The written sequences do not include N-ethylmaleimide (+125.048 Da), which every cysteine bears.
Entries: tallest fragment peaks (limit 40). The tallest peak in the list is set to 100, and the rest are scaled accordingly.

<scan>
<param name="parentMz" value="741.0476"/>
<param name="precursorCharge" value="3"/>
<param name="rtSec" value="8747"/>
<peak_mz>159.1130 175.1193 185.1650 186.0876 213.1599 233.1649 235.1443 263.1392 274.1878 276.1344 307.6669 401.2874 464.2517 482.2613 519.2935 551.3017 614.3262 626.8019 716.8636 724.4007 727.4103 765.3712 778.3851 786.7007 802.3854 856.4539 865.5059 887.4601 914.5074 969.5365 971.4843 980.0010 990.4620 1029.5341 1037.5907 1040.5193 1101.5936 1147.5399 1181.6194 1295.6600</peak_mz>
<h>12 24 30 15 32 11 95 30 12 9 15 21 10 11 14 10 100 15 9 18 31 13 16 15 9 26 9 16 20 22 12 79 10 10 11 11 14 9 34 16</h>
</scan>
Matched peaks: 175.1193: y_1 | 274.1878: y_2 | 614.3262: y_5 | 307.6669: y_5(2+) | 727.4103: y_6 | 856.4539: y_7 | 969.5365: y_8 | 1181.6194: y_10 | 1295.6600: y_11 | 716.8636: y_12(2+) | 887.4601: y_15(2+) | 980.0010: y_17(2+) | 1029.5341: y_18(2+) | 263.1392: b_2 | 1040.5193: b_9 | 626.8019: b_11(2+) | 971.4843: y_17-NH3(2+) | 235.1443: a_2 | 185.1650: LV-CO internal | 186.0876: GQ internal | 213.1599: LV internal
Peptide: YVGQLVEHNPDLELPNEVR (prob. 0.99)
PTMs: none | Calculated monoisotopic mass: 2220.1175 Da | Share of listed intensity explained: 72% | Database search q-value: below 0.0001 | Taxon: Drosophila melanogaster | Measured neutral mass: 2220.121 Da

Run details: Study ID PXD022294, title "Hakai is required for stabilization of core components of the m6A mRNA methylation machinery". The sample was obtained from Drosophila melanogaster. The sample: strain: S2R+; material: cells; genotype: control knockdown (lacZ dsRNA). The sample was digested using trypsin. Mass spectrometer: Q Exactive Plus. Fragmentation method: HCD.